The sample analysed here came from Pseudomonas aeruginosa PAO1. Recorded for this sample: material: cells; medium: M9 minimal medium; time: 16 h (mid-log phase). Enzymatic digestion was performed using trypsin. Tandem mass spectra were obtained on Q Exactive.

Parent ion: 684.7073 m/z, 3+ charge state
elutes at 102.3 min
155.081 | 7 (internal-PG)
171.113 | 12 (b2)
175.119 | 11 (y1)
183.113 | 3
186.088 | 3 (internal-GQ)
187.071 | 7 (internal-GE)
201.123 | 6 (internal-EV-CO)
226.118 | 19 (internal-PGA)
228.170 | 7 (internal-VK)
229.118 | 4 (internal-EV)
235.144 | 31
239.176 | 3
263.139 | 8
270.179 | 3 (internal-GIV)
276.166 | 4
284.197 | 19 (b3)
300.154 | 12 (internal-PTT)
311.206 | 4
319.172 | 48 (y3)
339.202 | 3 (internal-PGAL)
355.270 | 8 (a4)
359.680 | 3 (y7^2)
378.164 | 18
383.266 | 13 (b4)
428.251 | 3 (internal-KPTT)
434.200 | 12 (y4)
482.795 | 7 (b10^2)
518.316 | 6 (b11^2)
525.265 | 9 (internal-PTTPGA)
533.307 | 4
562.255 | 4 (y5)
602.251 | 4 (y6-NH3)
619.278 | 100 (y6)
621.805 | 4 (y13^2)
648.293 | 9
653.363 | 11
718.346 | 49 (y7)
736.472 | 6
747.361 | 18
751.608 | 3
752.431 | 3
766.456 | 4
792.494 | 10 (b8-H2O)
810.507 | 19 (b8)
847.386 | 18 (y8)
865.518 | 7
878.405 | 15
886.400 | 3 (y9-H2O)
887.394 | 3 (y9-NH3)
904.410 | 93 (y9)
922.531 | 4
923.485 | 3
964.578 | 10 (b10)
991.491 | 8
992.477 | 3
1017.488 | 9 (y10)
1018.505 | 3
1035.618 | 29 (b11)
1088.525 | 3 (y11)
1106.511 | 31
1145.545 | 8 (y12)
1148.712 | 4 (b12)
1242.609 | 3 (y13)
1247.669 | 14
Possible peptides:
1) LGIVKPTTPGALGEVGQDGSR - 99%
Precursor mass error: -0.5 ppm
Intensity explained: 73%
Bonds covered: 15 of 20
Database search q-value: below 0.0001
Taxon: Pseudomonas aeruginosa
Measured neutral mass: 2051.100 Da
Likely interfering peptide: YVDLMVNEETR (2+, m/z 684.82): b2 263.139, y2 276.166, b3 378.164, y5 648.293, y6 747.361, y7 878.405, y8 991.491, y9 1106.511